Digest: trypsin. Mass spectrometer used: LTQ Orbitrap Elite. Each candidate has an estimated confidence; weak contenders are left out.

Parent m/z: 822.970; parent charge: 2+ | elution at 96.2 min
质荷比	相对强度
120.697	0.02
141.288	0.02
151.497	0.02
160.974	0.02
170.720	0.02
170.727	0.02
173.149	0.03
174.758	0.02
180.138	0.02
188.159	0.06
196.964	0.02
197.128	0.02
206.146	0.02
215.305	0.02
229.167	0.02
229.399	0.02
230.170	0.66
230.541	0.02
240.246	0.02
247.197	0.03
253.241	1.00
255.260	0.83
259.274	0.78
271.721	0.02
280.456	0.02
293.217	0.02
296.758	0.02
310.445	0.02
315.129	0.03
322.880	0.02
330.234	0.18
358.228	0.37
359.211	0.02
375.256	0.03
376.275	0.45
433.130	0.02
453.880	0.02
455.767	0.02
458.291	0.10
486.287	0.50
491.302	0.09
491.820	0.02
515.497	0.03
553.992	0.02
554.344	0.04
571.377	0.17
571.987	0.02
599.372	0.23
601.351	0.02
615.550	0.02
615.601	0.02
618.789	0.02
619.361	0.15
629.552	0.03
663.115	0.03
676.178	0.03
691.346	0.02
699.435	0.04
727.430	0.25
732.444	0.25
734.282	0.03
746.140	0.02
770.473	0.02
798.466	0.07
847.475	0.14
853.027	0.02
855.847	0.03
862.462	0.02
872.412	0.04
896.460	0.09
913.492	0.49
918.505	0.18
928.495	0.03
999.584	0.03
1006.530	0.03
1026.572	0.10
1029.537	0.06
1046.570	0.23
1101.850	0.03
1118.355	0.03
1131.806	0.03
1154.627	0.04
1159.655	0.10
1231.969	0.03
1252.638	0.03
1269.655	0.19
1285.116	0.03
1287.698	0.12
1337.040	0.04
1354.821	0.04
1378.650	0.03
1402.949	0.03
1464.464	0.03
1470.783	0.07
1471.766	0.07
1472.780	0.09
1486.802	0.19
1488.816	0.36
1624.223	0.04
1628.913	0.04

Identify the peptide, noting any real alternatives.
(tmt)-QQIQADLQDK(tmt) (0.99)

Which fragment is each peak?
230.170: tag ion; 315.129: int QAD; 330.234: a1; 358.228: b1; 376.275: y1; 458.291: a2; 486.287: b2; 491.302: y2; 571.377: a3; 599.372: b3; 601.351: y3-18; 619.361: y3; 699.435: a4; 727.430: b4; 732.444: y4; 770.473: a5; 798.466: b5; 847.475: y5; 896.460: b6-17; 913.492: b6; 918.505: y6; 1026.572: b7; 1029.537: y7-17; 1046.570: y7; 1154.627: b8; 1159.655: y8; 1252.638: b9-17; 1269.655: b9; 1287.698: y9

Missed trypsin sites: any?
None present.